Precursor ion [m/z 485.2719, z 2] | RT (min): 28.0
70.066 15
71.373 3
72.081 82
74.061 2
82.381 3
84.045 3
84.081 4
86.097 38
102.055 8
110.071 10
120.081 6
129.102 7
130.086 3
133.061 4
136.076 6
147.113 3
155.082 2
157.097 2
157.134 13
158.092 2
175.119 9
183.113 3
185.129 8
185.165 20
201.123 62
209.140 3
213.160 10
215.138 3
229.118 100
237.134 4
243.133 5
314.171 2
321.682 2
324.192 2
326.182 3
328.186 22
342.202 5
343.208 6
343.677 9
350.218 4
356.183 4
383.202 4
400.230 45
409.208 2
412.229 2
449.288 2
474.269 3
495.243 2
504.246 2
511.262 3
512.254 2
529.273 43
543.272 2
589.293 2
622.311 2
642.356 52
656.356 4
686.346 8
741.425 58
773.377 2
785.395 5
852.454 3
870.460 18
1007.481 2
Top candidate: VEVLEGPAR (prob. 99%)
Mass error: +0.2 ppm; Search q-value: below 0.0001; Protein: Homogentisate 1,2-dioxygenase (Pden_0913, A1B0I0); Position in protein: 205-213; Taxon: Paracoccus denitrificans; Precursor neutral mass: 968.529 Da; Residues the ladder does not order: P7-A8
Labelled peaks:
70.066 15 imm P
71.373 3 ?
72.081 82 imm V
74.061 2 ?
82.381 3 ?
84.045 3 imm E-H2O
84.081 4 ?
86.097 38 imm L/I
102.055 8 imm E
110.071 10 ?
120.081 6 ?
129.102 7 ?
130.086 3 ?
133.061 4 ?
136.076 6 ?
147.113 3 ?
155.082 2 int GP
157.097 2 ?
157.134 13 ?
158.092 2 y1-NH3
175.119 9 y1
183.113 3 ?
185.129 8 ?
185.165 20 ?
201.123 62 a2
209.140 3 ?
213.160 10 ?
215.138 3 int LE-CO
229.118 100 b2
237.134 4 ?
243.133 5 int LE
314.171 2 ?
321.682 2 y6^2+
324.192 2 int EVL-H2O
326.182 3 y3-NH3
328.186 22 b3
342.202 5 int EVL
343.208 6 y3
343.677 9 ?
350.218 4 ?
356.183 4 ?
383.202 4 y4-NH3
400.230 45 y4
409.208 2 ?
412.229 2 ?
449.288 2 ?
474.269 3 ?
495.243 2 ?
504.246 2 ?
511.262 3 y5-H2O
512.254 2 ?
529.273 43 y5
543.272 2 ?
589.293 2 ?
622.311 2 ?
642.356 52 y6
656.356 4 ?
686.346 8 ?
741.425 58 y7
773.377 2 ?
785.395 5 ?
852.454 3 y8-H2O
870.460 18 y8
1007.481 2 ?
Probable co-eluting peptide: VIHVHPSPDELGR (3+), giving b2 213.160, b3 350.218, b4 449.288, y4 474.269, y5 589.293, y6 686.346, y7 773.377

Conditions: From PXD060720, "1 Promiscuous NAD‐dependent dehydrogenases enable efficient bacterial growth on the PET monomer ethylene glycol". The sample analysed here came from Paracoccus denitrificans SD1. Experimental condition: material: cells. Proteolysis: trypsin. Note that the data were acquired on Orbitrap Exploris 480 with HCD fragmentation.